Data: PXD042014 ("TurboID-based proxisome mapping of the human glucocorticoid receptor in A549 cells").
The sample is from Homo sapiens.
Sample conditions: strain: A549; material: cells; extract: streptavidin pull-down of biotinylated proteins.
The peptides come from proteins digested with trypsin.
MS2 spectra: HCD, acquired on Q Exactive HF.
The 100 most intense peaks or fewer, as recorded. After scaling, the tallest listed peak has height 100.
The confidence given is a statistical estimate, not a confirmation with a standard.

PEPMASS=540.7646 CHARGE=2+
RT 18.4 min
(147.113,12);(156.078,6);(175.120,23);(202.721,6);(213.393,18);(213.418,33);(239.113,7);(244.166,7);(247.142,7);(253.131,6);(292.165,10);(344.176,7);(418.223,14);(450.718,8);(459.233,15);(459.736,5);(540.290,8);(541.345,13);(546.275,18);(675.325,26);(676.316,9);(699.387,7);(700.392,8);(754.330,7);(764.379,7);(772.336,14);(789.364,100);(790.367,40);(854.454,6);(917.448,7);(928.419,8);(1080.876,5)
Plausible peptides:
1. YKNEQGWR [0.99]
Modifications: none | Chemical formula: C48H69N15O14 | Theoretical neutral mass: 1079.5148 Da | Mass error: -0.2 ppm | Protein's organism: Homo sapiens | Measured neutral mass: 1079.515 Da
Peak identities:
y1 +R: 175.120
y3 +GW: 418.223
y4 +Q: 546.275
y5 +E: 675.325
y6 +N: 789.364
y7 +K: 917.448
y7^2: 459.233
b2 +YK: 292.165
y2-NH3: 344.176
y6-NH3: 772.336
y7-NH3^2: 450.718
y7^2+i: 459.736
y6+i: 790.367